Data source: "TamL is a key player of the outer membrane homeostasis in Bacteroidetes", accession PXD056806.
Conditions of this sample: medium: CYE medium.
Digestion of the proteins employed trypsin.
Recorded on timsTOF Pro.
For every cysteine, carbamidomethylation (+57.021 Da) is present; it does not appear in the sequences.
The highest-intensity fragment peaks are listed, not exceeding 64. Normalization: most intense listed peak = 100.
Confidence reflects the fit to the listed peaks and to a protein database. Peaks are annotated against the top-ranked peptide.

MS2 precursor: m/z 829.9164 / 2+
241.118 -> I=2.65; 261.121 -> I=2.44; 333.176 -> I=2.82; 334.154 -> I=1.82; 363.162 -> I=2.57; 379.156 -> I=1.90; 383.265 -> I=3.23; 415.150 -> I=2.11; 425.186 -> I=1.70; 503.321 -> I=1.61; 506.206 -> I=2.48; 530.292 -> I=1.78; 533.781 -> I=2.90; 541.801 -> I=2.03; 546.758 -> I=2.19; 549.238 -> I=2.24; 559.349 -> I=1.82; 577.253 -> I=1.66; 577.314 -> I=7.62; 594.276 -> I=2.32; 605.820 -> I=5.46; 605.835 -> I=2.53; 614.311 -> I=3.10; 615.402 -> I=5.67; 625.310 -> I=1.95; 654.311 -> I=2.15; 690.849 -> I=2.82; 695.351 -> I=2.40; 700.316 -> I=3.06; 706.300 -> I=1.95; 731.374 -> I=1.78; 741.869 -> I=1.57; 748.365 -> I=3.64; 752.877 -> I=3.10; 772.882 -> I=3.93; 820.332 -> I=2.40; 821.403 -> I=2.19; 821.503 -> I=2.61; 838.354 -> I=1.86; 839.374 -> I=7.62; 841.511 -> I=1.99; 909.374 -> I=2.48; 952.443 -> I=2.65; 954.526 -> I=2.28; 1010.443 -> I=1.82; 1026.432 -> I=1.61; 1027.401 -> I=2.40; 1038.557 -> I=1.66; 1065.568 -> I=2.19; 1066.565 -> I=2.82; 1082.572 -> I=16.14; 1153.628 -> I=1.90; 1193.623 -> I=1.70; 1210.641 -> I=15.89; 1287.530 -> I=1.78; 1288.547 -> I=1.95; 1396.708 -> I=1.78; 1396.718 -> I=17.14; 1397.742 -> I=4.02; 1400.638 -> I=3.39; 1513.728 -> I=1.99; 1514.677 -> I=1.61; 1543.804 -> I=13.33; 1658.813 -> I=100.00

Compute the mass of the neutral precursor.
M = (m/z − 1.00728) × 2 = 1657.818 Da.

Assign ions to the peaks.
615.402 (y5), 954.526 (y8 +DSH), 1082.572 (y9 +Q), 541.801 (y9(2+)), 1153.628 (y10 +A), 577.314 (y10(2+)), 1210.641 (y11 +G), 605.820 (y11(2+)), 1396.718 (y12 +W), 1543.804 (y13 +F), 506.206 (b4), 820.332 (b7 +AQD), 700.316 (b12(2+)), 821.503 (y7-H2O), 1065.568 (y9-NH3), 1193.623 (y11-NH3), 1027.401 (b9-NH3), 821.403 (precursor-NH3(2+)), 1658.813 (precursor), 1066.565 (y9-NH3 M+1)

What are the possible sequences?
1. DFWGAQDSHLEIIK (very strong)

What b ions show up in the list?
b4, b7 and b12.

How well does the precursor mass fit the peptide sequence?
The error is +5.0 ppm relative to the theoretical m/z of 829.9123.

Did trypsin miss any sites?
Count: 0.

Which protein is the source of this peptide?
PhoH-like protein (BKM63_18855, A0A1J7BQD5), residues 15 to 28; it is shared, with other genes numbering 1.